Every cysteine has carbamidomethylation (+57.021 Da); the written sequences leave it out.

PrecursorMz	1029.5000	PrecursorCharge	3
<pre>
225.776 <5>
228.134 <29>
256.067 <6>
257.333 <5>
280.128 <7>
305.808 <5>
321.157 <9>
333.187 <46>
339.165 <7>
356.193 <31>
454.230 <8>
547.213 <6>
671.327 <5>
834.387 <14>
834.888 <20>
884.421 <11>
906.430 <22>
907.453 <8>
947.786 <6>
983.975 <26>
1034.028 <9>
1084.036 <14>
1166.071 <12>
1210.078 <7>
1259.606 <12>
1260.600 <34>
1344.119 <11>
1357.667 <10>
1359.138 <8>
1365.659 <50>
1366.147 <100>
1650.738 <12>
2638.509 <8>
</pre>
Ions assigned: {"333.187": "y3 +TGR", "906.430": "y9", "834.387": "y16++", "983.975": "y19++ +TVV", "1084.036": "y21++ +TV", "1259.606": "y24++ +TSY", "1365.659": "y26++ +PD", "228.134": "b2 +NL", "356.193": "b3 +Q", "1650.738": "y16-NH3", "339.165": "b3-NH3", "454.230": "internal LQPD", "834.888": "y16++ 13C"}
Putative peptide: NLQPDTSYTVTVVPVYTEGDGGRTSDTGR isolated at M+1
Chance of being right: 90%
Molecular formula: C130H205N37O50
From protein: Collagen alpha-1(XII) chain (COL12A1, Q99715)
Residues: 1902-1930
Protein's organism: Homo sapiens
Measured neutral mass: 3085.478 Da (M+1 peak)

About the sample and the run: The sample is from Homo sapiens. The enzyme used for digestion was trypsin. Frag. method: HCD.